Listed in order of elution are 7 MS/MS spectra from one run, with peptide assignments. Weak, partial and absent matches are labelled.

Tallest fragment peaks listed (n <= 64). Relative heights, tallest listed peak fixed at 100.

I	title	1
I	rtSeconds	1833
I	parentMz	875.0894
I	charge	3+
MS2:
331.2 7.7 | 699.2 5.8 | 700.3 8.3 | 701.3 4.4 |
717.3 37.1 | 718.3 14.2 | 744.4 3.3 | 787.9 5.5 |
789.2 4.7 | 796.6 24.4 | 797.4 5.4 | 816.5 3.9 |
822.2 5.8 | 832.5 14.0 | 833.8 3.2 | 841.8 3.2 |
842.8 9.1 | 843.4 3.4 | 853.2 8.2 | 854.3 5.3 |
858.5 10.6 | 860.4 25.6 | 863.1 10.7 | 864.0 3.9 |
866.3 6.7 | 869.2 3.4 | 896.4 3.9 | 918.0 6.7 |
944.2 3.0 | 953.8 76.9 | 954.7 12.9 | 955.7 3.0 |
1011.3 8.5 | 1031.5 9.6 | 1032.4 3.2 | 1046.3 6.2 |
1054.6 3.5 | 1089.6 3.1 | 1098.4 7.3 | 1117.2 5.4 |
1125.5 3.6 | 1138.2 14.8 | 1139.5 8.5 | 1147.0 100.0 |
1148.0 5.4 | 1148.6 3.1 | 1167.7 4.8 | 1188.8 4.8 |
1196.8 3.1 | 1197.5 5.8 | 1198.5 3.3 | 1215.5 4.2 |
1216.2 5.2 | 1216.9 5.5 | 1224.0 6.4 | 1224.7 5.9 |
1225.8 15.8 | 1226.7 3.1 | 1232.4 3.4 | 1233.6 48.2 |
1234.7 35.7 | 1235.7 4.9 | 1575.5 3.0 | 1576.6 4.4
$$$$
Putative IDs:
1. [TMT6plex]-TPSSWNESSC[Nethylmaleimide]K[TMT6plex]DQGWGGGR picked at isotope +1 (prob. 95%)
Annotation:
- b1, 331.2
- y7-H2O, 699.2
- y7-NH3 or y10-H2O^2+, 700.3
- y7, 717.3
- y7 isotope, 718.3
- y12^2+, 796.6
- y8, 832.5
- y14^2+, 918.0
- b12^2+, 953.8
- y15^2+, 1011.3
- b7, 1031.5
- b7 isotope, 1032.4
- y16^2+, 1054.6
- b15^2+, 1139.5
- y18^2+, 1147.0
- b16^2+, 1167.7
- b18^2+, 1224.7

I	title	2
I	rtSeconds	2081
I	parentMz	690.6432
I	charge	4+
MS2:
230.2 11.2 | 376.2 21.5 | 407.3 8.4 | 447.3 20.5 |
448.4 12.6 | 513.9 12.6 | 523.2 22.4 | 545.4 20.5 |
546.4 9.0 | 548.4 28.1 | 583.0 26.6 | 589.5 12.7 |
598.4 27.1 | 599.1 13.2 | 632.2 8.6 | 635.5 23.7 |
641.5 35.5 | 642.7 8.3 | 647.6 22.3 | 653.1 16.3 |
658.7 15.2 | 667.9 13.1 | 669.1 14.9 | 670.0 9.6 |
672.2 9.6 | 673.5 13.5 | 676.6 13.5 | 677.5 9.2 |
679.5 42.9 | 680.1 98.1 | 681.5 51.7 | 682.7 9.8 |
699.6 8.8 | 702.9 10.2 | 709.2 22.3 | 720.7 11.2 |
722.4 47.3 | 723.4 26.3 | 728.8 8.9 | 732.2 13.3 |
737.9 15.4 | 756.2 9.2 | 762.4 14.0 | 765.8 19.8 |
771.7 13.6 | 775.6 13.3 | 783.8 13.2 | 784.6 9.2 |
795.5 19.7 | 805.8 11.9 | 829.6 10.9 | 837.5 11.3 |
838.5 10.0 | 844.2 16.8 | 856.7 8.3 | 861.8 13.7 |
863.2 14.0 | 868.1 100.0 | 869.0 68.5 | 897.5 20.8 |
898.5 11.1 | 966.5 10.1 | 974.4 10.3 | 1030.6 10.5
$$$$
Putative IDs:
1. [TMT6plex]-QRWPGLEK[TMT6plex]LPEEDSSTAK[TMT6plex] picked at isotope +1 (prob. 98%)
Annotation:
- y1, 376.2
- y2, 447.3
- y3 or y8^2+, 548.4
- y4, 635.5
- b12^3+, 641.5
- b13^3+, 680.1
- y5, 722.4
- y5 isotope, 723.4
- y6, 837.5
- b11^2+, 897.5
- y7, 966.5

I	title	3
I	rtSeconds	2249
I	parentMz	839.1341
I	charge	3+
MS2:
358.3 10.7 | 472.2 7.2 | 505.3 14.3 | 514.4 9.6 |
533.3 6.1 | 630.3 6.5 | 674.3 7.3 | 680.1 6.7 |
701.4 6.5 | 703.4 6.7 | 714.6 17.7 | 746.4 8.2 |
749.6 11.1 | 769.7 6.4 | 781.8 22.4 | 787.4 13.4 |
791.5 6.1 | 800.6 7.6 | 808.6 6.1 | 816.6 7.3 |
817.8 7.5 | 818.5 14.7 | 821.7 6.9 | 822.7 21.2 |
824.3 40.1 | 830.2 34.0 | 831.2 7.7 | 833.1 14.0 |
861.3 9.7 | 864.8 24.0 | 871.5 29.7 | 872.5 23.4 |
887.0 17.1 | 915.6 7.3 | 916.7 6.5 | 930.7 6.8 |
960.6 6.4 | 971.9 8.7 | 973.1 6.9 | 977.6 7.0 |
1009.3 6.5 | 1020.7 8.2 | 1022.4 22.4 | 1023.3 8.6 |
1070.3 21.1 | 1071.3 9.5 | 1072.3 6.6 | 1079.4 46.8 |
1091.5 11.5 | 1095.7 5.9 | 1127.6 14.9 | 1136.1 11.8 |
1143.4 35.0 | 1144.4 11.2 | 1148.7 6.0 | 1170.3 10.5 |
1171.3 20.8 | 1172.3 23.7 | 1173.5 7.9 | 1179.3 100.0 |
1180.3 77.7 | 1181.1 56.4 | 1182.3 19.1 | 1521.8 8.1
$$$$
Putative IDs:
1. [TMT6plex]-QNTTLGATQLTERPAC[Nethylmaleimide]VK[TMT6plex] picked at isotope +1 (prob. 99%)
Annotation:
- b1 or y1-H2O, 358.3
- b2, 472.2
- y6^2+, 514.4
- b4, 674.3
- b11^2+, 680.1
- y3, 703.4
- b5, 787.4
- y11-H2O^2+, 791.5
- y11^2+, 800.6
- b13^2+, 822.7
- prec-H2O^3+, 833.1
- y13^2+, 864.8
- y5, 871.5
- b7, 915.6
- y15^2+, 971.9
- b16^2+, 1020.7
- y16^2+, 1022.4
- b17^2+ or y17-H2O^2+, 1070.3
- y17^2+, 1079.4

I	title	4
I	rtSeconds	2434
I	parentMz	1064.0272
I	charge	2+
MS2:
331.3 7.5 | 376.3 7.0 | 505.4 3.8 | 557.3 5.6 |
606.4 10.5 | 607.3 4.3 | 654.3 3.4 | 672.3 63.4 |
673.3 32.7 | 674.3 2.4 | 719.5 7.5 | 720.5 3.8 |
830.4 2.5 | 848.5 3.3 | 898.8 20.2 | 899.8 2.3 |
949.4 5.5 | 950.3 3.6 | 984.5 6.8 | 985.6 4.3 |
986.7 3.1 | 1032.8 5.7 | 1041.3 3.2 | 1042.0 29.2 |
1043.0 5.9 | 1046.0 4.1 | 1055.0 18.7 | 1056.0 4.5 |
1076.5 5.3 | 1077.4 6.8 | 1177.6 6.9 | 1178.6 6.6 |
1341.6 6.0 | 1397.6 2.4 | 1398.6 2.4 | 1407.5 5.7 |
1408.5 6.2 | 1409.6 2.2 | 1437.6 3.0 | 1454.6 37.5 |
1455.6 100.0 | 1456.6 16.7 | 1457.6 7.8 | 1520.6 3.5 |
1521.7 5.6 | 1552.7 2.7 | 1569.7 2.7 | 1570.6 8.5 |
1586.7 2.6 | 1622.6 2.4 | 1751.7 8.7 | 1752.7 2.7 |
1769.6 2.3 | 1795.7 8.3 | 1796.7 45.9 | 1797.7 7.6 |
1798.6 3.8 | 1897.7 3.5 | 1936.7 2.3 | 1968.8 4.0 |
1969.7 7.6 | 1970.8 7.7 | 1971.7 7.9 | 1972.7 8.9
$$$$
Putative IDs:
1. [TMT6plex]-TPEDGGYTC[Nethylmaleimide]EITEK[TMT6plex] picked at isotope +1 (prob. 99%)
Annotation:
- b1, 331.3
- y1, 376.3
- y2, 505.4
- b3, 557.3
- y3, 606.4
- y3 isotope, 607.3
- b4-H2O, 654.3
- b4, 672.3
- b4 isotope, 673.3
- y4, 719.5
- y4 isotope, 720.5
- y5-H2O, 830.4
- y5, 848.5
- y13^2+, 898.8
- b7, 949.4
- b7 isotope, 950.3
- y6, 1076.5
- y7, 1177.6
- y9, 1397.6
- y9 isotope, 1398.6
- b10, 1407.5
- b10 isotope, 1408.5
- y10-NH3, 1437.6
- y10, 1454.6
- b11, 1520.6
- y11-NH3, 1552.7
- y11, 1569.7
- y13, 1795.7

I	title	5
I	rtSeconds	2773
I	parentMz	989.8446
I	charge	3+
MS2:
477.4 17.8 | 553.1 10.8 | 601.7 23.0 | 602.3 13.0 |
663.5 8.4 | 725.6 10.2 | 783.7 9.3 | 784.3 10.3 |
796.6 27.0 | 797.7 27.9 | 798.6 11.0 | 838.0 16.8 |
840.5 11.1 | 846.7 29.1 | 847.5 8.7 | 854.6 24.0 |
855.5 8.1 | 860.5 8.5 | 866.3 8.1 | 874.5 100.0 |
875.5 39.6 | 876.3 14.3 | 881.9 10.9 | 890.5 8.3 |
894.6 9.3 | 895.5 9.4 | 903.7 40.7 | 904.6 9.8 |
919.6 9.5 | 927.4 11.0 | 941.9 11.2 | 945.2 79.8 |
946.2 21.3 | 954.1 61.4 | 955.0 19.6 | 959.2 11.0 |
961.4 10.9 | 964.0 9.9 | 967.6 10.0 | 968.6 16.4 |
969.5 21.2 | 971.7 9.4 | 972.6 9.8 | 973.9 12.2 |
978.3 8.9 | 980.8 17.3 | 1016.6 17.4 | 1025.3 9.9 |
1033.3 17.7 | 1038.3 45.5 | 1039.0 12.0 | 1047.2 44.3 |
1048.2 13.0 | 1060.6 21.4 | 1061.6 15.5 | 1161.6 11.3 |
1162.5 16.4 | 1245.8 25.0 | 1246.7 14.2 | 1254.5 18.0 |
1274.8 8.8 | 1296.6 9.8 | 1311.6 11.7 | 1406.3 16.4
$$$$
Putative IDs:
1. [TMT6plex]-EGEQK[TMT6plex]GDEMETLTWPNADTK[TMT6plex] picked at isotope +1 (prob. 90%)
Annotation:
- y2, 477.4
- y4, 663.5
- b10^2+, 796.6
- y6, 874.5
- y6 isotope, 875.5
- b12^2+, 903.7
- b13-H2O^2+, 945.2
- b13^2+, 954.1
- b14-H2O^2+, 1038.3
- b14^2+, 1047.2
- y7, 1060.6
- y7 isotope, 1061.6
- y8, 1161.6
- b18^2+, 1245.8
- y9, 1274.8

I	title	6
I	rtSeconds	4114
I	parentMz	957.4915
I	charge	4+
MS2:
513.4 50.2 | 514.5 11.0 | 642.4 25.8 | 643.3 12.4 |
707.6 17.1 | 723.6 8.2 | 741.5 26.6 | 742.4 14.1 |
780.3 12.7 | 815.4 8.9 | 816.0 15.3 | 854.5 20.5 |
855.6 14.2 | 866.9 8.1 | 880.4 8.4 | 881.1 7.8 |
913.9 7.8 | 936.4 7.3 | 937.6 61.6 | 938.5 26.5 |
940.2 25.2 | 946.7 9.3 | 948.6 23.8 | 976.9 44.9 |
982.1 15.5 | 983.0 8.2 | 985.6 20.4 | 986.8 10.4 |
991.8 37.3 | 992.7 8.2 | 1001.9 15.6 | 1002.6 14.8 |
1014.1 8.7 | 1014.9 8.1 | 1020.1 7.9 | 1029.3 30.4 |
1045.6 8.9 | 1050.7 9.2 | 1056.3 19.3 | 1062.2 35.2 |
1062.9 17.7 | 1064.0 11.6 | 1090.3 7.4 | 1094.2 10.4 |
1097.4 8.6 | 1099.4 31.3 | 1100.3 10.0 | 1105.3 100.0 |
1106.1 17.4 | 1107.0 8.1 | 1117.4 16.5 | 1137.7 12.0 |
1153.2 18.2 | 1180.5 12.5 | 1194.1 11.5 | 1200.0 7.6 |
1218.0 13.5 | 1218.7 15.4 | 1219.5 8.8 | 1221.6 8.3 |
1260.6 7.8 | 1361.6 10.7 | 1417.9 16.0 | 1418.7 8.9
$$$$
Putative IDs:
1. [TMT6plex]-TTTWTRPIMQLAEDGASGSATNSNNHLVEPQIR picked at isotope +2 (prob. 55%)
2. [TMT6plex]-TTTWTRPIMQ[Deamidated]LAEDGASGSATNSNNHLVEPQIR picked at isotope +1 (prob. 45%)
Annotation under the best match:
- y4, 513.4
- y4 isotope, 514.5
- y5, 642.4
- y5 isotope, 643.3
- b10^2+ or y6-H2O, 723.6
- y6, 741.5
- y6 isotope, 742.4
- b11^2+, 780.3
- y7, 854.5
- y7 isotope, 855.6
- b14^2+, 937.6
- y19^2+, 976.9
- y8, 991.8
- y8 isotope, 992.7
- b16^2+, 1001.9
- b27^3+, 1029.3
- b28^3+, 1062.2
- b29^3+, 1105.3
- b19^2+, 1117.4
- b22^2+, 1260.6
- b25^2+ or a10, 1417.9

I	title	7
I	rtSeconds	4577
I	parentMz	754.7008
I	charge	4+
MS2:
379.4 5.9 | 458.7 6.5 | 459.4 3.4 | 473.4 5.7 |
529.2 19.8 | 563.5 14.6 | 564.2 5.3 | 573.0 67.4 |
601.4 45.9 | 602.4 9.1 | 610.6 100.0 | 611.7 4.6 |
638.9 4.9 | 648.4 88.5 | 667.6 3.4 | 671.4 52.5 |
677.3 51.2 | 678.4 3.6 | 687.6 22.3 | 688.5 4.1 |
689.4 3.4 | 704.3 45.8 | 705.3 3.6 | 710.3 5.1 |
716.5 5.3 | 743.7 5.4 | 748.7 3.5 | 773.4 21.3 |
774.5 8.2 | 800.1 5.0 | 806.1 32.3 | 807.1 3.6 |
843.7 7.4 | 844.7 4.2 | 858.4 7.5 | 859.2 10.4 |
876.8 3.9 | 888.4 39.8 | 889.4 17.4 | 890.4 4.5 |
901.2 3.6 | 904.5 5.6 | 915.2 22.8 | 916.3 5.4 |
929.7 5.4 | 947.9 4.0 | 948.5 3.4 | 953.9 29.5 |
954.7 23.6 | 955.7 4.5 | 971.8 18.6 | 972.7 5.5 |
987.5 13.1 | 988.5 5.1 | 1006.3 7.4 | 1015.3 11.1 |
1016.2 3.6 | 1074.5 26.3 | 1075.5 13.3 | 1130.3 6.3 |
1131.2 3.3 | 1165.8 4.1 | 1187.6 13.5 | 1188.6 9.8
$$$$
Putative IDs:
1. [TMT6plex]-K[TMT6plex]VAGMAK[TMT6plex]PNMIISVN[Deamidated]GDLVTIR (prob. 95%)
Annotation:
- b3^2+, 379.4
- y5, 601.4
- y5 isotope, 602.4
- b11^3+, 610.6
- b12^3+, 648.4
- b13^3+, 677.3
- b7^2+, 687.6
- y7, 773.4
- y7 isotope, 774.5
- b17^3+, 806.1
- b10^2+, 858.4
- y8, 888.4
- y8 isotope, 889.4
- b11^2+, 915.2
- b12^2+, 971.8
- y9, 987.5
- y9 isotope, 988.5
- b13^2+, 1015.3
- y10, 1074.5
- y10 isotope, 1075.5
- y19^2+, 1130.3
- y20^2+, 1165.8
- y11, 1187.6
- y11 isotope, 1188.6

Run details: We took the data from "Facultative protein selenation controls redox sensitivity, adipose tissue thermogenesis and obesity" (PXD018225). Sample from Mus musculus. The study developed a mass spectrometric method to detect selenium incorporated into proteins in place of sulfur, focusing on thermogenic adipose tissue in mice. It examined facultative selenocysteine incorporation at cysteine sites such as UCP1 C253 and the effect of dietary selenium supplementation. Protein digestion was performed with trypsin. MS instrument: LTQ Orbitrap Velos | fragmentation: CID. The fragment scans are low resolution (about ±0.5 m/z).